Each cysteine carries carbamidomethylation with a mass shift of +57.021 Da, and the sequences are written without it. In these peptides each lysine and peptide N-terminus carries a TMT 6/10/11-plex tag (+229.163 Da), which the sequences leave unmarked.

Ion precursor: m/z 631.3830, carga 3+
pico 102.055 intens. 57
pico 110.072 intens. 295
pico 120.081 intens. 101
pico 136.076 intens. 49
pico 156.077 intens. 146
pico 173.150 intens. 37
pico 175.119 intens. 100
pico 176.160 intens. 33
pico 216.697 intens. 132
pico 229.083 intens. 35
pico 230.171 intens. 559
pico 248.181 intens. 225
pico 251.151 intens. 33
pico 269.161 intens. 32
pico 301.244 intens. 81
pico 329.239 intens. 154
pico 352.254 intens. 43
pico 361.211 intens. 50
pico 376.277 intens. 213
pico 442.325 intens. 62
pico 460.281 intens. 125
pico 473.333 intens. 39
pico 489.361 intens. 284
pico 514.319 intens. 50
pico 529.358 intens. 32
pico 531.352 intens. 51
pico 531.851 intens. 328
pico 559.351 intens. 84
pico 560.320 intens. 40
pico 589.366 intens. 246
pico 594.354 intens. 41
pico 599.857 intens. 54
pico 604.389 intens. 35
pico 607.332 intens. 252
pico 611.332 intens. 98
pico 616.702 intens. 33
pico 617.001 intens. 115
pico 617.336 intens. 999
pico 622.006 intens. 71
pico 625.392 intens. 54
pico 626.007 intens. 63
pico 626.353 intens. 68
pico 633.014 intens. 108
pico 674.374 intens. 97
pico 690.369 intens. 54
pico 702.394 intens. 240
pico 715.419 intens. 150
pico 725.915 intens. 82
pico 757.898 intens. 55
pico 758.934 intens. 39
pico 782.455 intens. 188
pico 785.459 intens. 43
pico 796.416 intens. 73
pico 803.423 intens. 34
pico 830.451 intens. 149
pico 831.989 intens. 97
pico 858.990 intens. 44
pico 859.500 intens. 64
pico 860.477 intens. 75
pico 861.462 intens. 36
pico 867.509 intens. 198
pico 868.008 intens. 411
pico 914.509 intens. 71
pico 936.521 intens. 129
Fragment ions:
- y1, 376.277
- y2, 489.361
- y3, 604.389
- y5 2+, 531.851
- y6 2+, 589.366
- y9 2+, 725.915
- y10 2+, 782.455
- b1, 329.239
- b2, 442.325
- b3, 529.358
- b5, 715.419
- b6, 830.451
- b7 2+, 594.354
- b9 2+, 702.394
- b10 2+, 758.934
- a1, 301.244
- intact tag, 230.171
Peptide: VLSADDKTN[+0.9840]IK
Probability correct: 0.99
Elemental formula: C75[13C]12H149N16[15N]3O26 | Precursor mass error: +1.9 ppm | Matched intensity: 36% | Bond coverage: 9 of 10 | Precursor neutral mass: 1891.127 Da | Order not fixed by the main ion series: A4-D5

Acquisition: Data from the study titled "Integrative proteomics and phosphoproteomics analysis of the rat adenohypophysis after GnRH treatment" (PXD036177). Taxon: Rattus norvegicus. The sample: material: adenohypophysis; multiplexed conditions: negative control and GnRH (gonadorelin) treated. Protein cleavage by trypsin. Instrument and fragmentation method: Q Exactive HF, HCD.